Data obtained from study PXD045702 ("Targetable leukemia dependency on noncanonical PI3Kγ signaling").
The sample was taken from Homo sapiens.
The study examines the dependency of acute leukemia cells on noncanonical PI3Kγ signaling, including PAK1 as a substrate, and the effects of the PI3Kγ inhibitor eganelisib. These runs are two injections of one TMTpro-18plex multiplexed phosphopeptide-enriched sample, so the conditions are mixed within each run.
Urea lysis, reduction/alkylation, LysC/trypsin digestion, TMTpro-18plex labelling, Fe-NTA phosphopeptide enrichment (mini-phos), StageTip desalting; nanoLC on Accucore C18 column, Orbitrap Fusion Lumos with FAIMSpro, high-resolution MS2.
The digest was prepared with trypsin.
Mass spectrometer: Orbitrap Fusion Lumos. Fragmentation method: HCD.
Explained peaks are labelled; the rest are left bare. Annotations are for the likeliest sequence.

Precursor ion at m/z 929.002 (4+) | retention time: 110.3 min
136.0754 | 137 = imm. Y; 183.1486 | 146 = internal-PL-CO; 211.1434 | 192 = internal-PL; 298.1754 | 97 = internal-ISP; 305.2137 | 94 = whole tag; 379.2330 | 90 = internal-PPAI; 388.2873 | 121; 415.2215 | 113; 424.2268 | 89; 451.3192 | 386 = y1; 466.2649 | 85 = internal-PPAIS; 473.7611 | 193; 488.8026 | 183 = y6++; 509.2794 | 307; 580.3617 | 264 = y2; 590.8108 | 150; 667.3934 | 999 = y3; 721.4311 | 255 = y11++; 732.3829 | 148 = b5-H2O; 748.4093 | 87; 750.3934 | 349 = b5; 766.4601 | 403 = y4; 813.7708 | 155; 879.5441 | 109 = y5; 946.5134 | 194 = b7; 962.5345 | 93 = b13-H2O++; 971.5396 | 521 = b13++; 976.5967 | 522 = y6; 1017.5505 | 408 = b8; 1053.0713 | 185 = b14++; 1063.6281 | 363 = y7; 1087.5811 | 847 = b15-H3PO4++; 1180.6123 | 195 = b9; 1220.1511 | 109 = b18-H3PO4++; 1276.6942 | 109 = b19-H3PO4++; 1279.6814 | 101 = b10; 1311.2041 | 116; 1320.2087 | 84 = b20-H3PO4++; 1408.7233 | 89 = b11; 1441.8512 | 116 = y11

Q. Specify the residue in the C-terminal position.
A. K, lysine.

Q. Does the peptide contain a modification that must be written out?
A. Reportable modification: yes; a TMTpro tag on the N-terminus, a TMTpro tag on K13, phosphorylation on S15 and a TMTpro tag on K26.

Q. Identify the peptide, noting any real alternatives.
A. (+304.21)-PSSSSPVAYVETK(+304.21)YS(+79.97)PPAISPLVSEK(+304.21) [high, 98%]

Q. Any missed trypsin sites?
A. Number missed: 1, directly after K13.

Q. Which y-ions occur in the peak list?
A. y1, y2, y3, y4, y5, y6, y7 and y11.

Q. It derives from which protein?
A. Ubiquitin carboxyl-terminal hydrolase 10 (USP10, Q14694), residues 351 to 376.

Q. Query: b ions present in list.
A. b5, b7, b8, b9, b10, b11, b13 and b14.